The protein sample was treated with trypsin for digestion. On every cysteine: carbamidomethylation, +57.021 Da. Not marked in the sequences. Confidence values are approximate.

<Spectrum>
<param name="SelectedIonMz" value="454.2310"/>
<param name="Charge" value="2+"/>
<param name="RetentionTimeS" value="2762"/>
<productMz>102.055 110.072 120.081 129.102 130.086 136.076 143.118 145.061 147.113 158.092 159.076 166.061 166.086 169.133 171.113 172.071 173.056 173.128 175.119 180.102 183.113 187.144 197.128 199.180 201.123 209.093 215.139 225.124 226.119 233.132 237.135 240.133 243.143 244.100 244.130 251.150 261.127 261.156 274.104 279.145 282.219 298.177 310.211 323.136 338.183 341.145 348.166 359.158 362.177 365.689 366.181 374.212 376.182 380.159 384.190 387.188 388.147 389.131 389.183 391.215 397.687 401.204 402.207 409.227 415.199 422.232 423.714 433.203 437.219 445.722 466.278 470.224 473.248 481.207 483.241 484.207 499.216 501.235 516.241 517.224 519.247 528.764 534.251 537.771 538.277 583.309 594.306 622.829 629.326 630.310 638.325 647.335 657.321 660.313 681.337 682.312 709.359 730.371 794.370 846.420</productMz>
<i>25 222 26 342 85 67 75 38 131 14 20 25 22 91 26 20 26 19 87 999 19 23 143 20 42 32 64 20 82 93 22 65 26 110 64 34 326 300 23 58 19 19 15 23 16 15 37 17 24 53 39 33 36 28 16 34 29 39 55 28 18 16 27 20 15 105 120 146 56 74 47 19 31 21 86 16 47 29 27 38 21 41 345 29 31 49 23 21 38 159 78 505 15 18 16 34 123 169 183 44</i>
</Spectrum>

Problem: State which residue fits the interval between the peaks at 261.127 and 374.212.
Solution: The peaks are 113.085 apart, matching leucine or isoleucine (L/I) with residue mass 113.084.

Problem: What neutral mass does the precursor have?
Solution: (m/z − 1.00728) × 2 = 906.447 Da.

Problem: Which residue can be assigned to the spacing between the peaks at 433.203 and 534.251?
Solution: Gap: 101.048 | Match: threonine (T) | Residue mass: 101.048

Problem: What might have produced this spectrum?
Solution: IM(+15.99)ITGDNK
Assignment confidence: firm, 99%

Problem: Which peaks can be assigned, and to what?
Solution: y1 (147.113), y2 (261.156), y3 (376.182), y4 (433.203), y5 (534.251), y6 (647.335), y7 (794.370), y7^2+ (397.687), b2 (261.127), b3 (374.212), y1-H2O (129.102), y1-NH3 (130.086), y2-H2O (243.143), y2-NH3 (244.130), y3-NH3 (359.158), y5-H2O (516.241), y5-NH3 (517.224), y6-H2O (629.326), y6-NH3 (630.310), y7-CH4SO (730.371), y7-CH4SO^2+ (365.689), b2-CH4SO (197.128), b3-CH4SO (310.211), b6-CH4SO (583.309), a2 (233.132), parent-CH4SO^2+ (422.232), parent-NH3^2+ (445.722), int(TGD) (274.104), int(ITGD) (387.188), int(TGDN) (388.147)

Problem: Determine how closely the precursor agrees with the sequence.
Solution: m/z calculated: 454.2313. Resulting error: -0.7 ppm.

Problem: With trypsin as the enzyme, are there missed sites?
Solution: Missed sites: 0.